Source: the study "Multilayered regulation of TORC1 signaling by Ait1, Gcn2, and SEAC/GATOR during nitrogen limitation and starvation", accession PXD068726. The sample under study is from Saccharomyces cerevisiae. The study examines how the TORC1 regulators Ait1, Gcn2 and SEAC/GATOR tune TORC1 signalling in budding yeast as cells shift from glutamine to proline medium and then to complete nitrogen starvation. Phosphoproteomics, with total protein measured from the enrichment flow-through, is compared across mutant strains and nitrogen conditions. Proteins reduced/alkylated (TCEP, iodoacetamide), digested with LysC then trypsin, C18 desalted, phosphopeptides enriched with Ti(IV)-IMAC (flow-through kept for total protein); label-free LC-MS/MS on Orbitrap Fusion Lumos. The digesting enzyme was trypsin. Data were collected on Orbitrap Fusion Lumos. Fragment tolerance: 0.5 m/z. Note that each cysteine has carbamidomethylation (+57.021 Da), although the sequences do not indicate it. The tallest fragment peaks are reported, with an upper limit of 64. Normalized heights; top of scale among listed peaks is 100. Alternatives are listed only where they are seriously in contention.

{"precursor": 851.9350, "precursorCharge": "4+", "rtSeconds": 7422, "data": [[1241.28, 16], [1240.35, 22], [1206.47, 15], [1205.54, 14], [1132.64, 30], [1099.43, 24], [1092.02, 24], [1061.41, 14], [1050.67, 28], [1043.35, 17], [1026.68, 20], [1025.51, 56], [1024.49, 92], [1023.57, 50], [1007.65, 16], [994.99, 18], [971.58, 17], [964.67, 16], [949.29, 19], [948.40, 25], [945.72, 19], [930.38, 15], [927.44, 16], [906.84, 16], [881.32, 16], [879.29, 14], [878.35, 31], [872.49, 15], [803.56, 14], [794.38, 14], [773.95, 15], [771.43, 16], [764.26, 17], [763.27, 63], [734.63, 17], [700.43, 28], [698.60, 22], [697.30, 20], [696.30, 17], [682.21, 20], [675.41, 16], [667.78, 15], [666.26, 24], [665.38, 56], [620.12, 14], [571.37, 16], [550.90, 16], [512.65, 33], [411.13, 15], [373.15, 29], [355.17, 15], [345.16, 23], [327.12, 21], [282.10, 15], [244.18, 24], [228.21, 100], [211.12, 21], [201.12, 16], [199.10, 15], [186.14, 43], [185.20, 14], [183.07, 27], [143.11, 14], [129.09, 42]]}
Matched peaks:
345.16 y(3)
666.26 y(6)
763.27 y(7)
948.40 y(9)
1061.41 y(10)
794.38 y(15)++
927.44 y(18)++
1099.43 y(21)++
945.72 y(26)+++
228.21 b(2)
327.12 b(3)
571.37 b(5)
881.32 b(15)++
994.99 b(18)++
129.09 y(1)-H2O
665.38 y(7)-H3PO4
930.38 y(9)-H2O
1050.67 y(21)-H3PO4++
1240.35 y(24)-H3PO4++
682.21 b(6)-NH3
872.49 b(15)-H2O++
764.26 y(7) M+1
949.29 y(9) M+1
Likeliest peptide: INVEDQESEYSEKPLGLGIELLGKPGPS[Phospho]PTK
Conf.: 98%
Other contenders: -
Modifications: phosphorylation on S28
Bond coverage: 13 of 30
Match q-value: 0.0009
Source protein: Transcriptional factor SWI5 (SWI5, P08153)
Residues: 349-379
Neutral mass: 3403.711 Da